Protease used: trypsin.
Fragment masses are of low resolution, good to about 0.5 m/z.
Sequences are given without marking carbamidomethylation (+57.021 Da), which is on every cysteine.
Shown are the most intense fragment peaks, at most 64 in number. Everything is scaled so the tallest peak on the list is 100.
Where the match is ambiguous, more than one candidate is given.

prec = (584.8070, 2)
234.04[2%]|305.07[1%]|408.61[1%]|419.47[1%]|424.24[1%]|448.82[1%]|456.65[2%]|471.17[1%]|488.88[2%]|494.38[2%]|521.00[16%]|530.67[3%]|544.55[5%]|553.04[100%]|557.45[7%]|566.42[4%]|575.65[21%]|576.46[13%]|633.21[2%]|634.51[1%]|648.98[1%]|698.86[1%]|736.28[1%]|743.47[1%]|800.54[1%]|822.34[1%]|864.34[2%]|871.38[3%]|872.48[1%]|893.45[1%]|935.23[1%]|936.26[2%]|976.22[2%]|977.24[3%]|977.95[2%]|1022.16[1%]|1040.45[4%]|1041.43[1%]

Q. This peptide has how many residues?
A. Residues: 10.

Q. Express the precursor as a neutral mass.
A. Multiplying (m/z − 1.00728) by 2 gives a neutral mass of 1167.599 Da.

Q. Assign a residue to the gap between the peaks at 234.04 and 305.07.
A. Observed 71.03, residue mass 71.04, matched to alanine (A).

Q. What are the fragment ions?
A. y2 234.04, y3 305.07, y6 633.21, y9 1040.45, y9^2+ 521.00, b7 864.34, p-18^2+ 575.65, y9 13C 1041.43

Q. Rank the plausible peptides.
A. KM(+15.99)M(+15.99)LSQIASK, secure